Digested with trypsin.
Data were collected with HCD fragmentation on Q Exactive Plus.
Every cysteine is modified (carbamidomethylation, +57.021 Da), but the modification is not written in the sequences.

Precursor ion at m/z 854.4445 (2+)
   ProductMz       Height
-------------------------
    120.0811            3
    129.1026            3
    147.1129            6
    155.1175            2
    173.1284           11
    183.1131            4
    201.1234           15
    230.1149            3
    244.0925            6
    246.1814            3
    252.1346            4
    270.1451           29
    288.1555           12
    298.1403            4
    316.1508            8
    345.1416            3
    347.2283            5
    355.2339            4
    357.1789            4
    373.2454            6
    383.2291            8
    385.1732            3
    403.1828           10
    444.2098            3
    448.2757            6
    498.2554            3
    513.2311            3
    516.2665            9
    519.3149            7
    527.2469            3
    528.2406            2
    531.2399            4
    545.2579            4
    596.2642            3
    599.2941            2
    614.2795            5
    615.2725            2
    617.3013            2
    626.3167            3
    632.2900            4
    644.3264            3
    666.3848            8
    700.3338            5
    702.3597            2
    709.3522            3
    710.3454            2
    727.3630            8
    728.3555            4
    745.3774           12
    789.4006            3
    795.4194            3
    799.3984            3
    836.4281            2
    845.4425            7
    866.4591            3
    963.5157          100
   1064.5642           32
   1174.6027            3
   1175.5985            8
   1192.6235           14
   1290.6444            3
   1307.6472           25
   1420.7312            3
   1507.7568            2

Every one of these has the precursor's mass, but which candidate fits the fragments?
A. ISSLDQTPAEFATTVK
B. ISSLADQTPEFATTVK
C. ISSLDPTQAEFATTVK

It's A: ISSLDQTPAEFATTVK.

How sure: 99%
Assigned peaks: 147.11 (y1); 246.18 (y2); 347.23 (y3); 448.28 (y4); 519.31 (y5); 666.38 (y6); 795.42 (y7); 866.46 (y8); 963.52 (y9); 1064.56 (y10); 1192.62 (y11); 1307.65 (y12); 1420.73 (y13); 1507.76 (y14); 201.12 (b2); 288.16 (b3); 516.27 (b5); 644.33 (b6); 745.38 (b7); 129.10 (y1-H2O); 1174.60 (y11-H2O); 1175.60 (y11-NH3); 702.36 (y13-NH3(2+)); 183.11 (b2-H2O); 270.15 (b3-H2O); 383.23 (b4-H2O); 498.26 (b5-H2O); 626.32 (b6-H2O); 727.36 (b7-H2O); 728.36 (b7-NH3); 173.13 (a2); 845.44 (precursor-H2O(2+)); 230.11 (int(QT)); 244.09 (int(DQ)); 298.14 (int(PAE)); 316.15 (int(SLD)); 345.14 (int(DQT)); 357.18 (int(LDQ)); 403.18 (int(SSLD)); 444.21 (int(SLDQ)); 120.08 (immonium F)